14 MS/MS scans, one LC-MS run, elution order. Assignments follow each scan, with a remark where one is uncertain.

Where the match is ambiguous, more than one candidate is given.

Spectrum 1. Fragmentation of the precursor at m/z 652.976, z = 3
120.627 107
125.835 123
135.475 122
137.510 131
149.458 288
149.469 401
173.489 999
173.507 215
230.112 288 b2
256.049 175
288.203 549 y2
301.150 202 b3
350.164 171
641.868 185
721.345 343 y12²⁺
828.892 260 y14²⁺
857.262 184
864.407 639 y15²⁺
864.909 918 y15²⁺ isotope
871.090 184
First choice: TQASQSTQAHENN[Deamidated]RDIR
Est. probability: 45%
Other possibilities: TQASQSTQAHEN[Deamidated]NRDIR (prob. 35%); something else (prob. 20%)
Localization is not certain.

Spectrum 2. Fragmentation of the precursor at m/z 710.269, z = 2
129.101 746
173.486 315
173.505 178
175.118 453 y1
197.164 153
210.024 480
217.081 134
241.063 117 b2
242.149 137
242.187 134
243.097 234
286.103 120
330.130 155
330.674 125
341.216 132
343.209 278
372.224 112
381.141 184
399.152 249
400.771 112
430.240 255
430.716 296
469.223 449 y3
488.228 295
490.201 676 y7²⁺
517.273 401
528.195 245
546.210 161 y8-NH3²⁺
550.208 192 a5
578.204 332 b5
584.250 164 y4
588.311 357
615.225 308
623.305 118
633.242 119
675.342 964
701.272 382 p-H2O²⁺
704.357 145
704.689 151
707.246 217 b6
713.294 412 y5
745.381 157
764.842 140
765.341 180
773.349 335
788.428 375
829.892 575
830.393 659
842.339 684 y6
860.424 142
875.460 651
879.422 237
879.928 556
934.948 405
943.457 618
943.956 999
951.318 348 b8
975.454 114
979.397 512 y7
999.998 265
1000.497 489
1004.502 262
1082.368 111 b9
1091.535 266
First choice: C[Pyro-carbamidomethyl]PAEHEEDMYR
Est. probability: 75%
Other possibilities: something else (prob. 25%)

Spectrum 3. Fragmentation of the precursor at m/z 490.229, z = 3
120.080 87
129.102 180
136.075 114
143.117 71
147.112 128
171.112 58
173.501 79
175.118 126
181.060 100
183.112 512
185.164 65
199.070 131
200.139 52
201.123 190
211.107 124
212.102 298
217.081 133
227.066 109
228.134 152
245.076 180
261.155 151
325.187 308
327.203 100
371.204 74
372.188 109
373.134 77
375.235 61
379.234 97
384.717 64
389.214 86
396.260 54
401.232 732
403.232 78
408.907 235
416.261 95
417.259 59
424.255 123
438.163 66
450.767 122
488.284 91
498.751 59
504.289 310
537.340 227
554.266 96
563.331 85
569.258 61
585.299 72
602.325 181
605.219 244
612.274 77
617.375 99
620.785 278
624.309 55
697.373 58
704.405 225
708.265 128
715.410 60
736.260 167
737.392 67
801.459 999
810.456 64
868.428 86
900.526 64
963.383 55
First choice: unassigned

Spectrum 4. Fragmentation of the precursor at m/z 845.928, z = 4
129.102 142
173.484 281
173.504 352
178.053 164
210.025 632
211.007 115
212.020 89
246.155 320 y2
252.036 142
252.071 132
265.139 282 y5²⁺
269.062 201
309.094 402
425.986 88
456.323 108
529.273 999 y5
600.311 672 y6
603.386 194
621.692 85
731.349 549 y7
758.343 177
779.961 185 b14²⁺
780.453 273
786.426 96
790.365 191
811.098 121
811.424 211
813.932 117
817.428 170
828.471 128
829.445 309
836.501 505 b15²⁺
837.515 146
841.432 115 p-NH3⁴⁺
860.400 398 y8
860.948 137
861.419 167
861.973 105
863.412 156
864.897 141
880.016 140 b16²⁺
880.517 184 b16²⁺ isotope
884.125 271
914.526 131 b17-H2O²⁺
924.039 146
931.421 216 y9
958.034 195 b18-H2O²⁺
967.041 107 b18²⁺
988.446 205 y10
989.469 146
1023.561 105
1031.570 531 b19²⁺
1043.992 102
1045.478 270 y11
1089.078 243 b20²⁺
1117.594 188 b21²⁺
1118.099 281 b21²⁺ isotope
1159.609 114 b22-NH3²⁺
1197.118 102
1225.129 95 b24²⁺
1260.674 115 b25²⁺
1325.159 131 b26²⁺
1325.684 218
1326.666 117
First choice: LKPRPSPSSIREPLLSSSEN[Deamidated]GTGGAEMAPADAR isolated at M+1
Est. probability: 90%
Other possibilities: n/a
Calculated monoisotopic mass: 3378.6838 Da

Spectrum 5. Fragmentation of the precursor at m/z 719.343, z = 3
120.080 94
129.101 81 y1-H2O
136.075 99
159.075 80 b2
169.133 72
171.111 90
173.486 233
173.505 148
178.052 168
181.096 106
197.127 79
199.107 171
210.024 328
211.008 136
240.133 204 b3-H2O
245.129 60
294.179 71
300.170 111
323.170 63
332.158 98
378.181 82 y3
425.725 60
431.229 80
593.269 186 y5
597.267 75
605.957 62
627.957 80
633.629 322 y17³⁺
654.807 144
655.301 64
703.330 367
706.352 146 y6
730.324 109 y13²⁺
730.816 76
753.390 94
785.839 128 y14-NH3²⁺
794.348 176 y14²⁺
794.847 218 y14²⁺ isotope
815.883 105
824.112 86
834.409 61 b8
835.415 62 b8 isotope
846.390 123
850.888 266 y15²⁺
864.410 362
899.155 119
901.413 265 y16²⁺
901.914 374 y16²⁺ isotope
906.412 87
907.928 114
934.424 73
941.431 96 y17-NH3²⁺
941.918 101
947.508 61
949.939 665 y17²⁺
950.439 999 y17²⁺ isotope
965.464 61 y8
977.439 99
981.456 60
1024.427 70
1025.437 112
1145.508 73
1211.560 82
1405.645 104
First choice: ASVPTIQDQASAMQLSQC[Carbamidomethyl]AK + a sodium ion in place of a proton (+21.982 Da) (site open)
Est. probability: 90%
Other possibilities: n/a

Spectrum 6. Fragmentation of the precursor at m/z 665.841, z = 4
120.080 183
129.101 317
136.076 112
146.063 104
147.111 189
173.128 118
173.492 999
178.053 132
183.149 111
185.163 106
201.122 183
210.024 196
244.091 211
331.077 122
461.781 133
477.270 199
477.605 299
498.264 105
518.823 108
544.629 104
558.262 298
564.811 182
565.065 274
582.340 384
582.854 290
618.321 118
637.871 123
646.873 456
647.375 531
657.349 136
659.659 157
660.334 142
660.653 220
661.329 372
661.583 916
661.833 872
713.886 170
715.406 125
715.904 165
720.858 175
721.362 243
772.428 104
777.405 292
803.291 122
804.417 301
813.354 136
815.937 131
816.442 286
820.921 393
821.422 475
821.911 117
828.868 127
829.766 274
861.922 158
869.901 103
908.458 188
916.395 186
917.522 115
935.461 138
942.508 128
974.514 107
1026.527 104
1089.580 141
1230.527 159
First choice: unknown

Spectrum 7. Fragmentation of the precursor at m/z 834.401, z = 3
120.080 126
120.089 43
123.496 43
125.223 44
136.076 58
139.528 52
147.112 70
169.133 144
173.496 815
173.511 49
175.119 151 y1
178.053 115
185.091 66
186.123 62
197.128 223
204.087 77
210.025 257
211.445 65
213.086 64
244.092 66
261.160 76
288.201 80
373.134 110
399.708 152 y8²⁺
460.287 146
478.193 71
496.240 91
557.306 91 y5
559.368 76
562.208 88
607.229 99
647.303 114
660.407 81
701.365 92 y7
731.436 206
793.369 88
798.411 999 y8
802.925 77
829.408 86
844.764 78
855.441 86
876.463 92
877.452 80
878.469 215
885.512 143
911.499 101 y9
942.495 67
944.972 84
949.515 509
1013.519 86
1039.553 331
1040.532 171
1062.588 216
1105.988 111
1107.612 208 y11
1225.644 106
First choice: ESSPSWSTDSSLEPVLPGSPTPSR isolated at M+1
Est. probability: 90%
Other possibilities: n/a
Calculated monoisotopic mass: 2499.1765 Da

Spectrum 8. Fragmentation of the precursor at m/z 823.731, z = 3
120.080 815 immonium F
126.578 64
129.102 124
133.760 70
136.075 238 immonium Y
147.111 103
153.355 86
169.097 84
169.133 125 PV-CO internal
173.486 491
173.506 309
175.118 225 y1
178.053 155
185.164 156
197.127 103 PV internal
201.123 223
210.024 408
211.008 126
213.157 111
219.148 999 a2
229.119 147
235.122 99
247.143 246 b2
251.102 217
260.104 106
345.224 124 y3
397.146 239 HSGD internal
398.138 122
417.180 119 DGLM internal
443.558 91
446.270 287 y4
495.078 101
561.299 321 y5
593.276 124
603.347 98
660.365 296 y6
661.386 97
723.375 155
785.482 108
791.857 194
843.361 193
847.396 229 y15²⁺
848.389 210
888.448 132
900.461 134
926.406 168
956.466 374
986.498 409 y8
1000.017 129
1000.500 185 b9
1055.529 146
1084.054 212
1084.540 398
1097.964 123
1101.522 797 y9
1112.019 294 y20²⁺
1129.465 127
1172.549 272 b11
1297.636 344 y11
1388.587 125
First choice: FVDGLMIHSGDPVN[Deamidated]YYVDTAVR
Est. probability: 99%
Other possibilities: n/a
Calculated monoisotopic mass: 2468.1682 Da

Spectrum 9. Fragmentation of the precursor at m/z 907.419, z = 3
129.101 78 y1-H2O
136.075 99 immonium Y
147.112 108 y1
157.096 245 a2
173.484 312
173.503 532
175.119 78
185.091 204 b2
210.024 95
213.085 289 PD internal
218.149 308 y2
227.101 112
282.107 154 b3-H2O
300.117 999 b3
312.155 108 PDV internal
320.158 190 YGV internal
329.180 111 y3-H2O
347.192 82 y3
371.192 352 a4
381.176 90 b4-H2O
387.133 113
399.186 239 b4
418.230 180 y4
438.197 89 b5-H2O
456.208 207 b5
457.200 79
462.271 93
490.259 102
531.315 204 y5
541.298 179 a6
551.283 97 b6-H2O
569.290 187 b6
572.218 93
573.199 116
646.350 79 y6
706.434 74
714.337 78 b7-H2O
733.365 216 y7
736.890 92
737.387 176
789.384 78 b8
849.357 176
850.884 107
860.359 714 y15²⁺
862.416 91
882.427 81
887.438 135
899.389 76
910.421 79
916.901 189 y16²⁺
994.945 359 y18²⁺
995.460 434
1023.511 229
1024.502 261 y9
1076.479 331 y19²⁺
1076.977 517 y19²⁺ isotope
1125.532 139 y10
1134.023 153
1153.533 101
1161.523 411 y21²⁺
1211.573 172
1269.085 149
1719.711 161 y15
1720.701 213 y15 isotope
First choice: SPDVGLYGVIPEC[Carbamidomethyl]GETYQSDLAEAK with a sodium ion in place of a proton (+21.982 Da); the site is not settled
Est. probability: 90%
Other possibilities: n/a

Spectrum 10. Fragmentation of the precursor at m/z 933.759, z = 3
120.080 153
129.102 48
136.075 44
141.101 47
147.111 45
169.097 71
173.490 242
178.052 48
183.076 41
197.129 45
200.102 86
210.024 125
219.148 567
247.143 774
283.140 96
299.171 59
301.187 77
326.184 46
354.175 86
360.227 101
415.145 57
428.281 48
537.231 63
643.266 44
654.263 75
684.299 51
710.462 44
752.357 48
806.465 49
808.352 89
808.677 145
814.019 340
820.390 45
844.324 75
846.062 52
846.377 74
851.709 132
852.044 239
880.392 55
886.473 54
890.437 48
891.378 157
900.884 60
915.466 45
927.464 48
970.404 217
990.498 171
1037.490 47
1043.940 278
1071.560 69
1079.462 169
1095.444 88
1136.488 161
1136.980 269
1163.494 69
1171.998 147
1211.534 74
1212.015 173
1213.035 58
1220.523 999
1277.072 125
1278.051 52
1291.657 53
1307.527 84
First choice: no peptide assigned

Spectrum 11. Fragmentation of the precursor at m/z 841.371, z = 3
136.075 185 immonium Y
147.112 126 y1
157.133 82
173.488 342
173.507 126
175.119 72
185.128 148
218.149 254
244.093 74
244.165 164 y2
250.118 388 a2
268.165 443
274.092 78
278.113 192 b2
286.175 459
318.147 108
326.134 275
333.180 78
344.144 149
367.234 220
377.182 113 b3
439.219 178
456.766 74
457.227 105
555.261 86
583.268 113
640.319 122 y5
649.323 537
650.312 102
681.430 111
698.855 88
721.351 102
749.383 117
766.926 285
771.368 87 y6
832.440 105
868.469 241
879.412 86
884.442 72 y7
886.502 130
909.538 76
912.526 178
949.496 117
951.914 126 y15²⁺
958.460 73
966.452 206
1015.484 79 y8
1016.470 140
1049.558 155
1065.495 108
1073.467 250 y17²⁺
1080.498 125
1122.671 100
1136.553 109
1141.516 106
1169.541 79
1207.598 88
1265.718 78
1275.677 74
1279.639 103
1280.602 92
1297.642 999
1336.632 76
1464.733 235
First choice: NYVDQYSEVC[Carbamidomethyl]VQMLMHMQPK with a sodium ion in place of a proton (+21.982 Da) (unlocalised)
Est. probability: 40%
Other possibilities: something else (prob. 60%)

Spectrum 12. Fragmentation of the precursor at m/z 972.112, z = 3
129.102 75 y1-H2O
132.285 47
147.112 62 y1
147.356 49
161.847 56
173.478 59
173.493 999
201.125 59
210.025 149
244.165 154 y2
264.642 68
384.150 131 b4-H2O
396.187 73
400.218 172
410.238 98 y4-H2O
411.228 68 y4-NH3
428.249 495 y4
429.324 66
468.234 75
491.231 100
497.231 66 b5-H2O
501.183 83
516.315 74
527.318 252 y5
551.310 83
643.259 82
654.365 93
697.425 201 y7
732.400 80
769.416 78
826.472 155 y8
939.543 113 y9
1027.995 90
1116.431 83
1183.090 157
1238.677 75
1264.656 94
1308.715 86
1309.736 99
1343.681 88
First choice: ADQSISEEPGWEEEEEELEGIVPSPK isolated at M+1
Est. probability: 90%
Other possibilities: n/a
Calculated monoisotopic mass: 2912.3087 Da

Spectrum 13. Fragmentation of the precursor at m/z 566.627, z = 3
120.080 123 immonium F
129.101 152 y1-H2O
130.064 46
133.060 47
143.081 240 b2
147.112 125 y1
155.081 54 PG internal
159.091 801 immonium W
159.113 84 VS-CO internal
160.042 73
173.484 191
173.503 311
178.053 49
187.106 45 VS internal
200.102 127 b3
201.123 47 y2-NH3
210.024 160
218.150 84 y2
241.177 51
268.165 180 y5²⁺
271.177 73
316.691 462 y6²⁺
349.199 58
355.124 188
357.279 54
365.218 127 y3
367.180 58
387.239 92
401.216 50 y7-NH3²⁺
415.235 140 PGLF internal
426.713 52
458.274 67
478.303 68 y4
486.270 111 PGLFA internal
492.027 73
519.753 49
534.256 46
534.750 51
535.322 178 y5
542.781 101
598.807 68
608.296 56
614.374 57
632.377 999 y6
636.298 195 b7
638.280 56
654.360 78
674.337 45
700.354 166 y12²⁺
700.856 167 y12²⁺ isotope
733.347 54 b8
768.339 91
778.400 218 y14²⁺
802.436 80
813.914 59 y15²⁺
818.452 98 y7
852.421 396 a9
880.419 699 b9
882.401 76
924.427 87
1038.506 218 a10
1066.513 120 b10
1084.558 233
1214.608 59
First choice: AAGVSVEPFWPGLFAK + a sodium ion in place of a proton (+21.982 Da) (site open)
Est. probability: 90%
Other possibilities: n/a

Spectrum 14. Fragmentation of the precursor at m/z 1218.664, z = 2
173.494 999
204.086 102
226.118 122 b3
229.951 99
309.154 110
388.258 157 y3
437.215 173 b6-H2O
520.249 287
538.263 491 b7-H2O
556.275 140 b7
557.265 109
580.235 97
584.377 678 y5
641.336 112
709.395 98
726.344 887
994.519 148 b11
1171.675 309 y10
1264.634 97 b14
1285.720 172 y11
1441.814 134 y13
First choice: AGPAGTTPELVGVNPETFLPVLQK isolated at M+1
Est. probability: 90%
Other possibilities: n/a
Calculated monoisotopic mass: 2434.3108 Da

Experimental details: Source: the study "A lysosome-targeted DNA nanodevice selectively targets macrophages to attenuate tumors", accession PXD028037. Taxon: Mus musculus. Digestion protease: trypsin. Spectra were acquired by HCD fragmentation; the instrument was Orbitrap Fusion Lumos.